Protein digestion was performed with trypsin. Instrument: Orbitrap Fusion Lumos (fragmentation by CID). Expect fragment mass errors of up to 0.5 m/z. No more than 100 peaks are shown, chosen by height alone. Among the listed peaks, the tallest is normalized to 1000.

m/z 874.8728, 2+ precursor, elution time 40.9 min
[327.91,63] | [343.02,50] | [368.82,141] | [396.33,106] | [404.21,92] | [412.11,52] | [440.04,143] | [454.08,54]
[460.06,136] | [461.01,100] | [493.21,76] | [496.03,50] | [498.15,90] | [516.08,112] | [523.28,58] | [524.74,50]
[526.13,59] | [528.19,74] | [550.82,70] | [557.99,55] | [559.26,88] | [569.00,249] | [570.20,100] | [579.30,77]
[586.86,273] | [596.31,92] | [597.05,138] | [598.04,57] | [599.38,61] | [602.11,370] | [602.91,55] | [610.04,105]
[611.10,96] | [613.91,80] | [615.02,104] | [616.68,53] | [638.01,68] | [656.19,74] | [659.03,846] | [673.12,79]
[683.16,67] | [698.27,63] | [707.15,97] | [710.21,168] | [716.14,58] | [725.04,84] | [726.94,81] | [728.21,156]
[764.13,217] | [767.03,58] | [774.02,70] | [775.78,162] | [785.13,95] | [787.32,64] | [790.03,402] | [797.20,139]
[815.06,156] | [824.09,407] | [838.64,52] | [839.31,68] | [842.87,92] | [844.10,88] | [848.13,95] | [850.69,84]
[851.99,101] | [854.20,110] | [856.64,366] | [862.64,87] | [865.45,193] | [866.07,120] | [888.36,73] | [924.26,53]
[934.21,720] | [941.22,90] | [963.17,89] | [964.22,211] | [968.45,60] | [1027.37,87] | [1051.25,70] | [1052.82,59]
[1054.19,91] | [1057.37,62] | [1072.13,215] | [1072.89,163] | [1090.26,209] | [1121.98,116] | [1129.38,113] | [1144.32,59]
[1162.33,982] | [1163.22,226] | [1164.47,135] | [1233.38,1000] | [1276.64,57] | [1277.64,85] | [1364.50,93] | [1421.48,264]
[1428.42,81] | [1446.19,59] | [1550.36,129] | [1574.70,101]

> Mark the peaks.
[(404.21, "y4"), (602.11, "y6"), (659.03, "y7"), (790.03, "y8"), (934.21, "y10"), (1162.33, "y11"), (1233.38, "y12"), (1364.50, "y13"), (1421.48, "y14"), (1550.36, "y15"), (775.78, "y15(2+)"), (824.09, "y16(2+)"), (327.91, "b3"), (516.08, "b5"), (586.86, "b6"), (815.06, "b7"), (1090.26, "b10"), (1446.19, "b14"), (1144.32, "y11-H2O"), (498.15, "b5-H2O"), (569.00, "b6-H2O"), (797.20, "b7-H2O"), (854.20, "b8-H2O"), (941.22, "b9-H2O"), (1072.13, "b10-H2O"), (1428.42, "b14-H2O"), (1163.22, "y11 iso1")]

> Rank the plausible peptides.
TPEGMAC[+125.0477]GSMGPTTAGR (high)

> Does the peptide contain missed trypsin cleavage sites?
No site was missed.

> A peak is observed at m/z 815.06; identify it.
That peak, m/z 815.06, is b7: the first 7 residues (TPEGMAC), charge 1+.

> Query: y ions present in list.
y4, y6, y7, y8, y10, y11, y12, y13, y14, y15 and y16.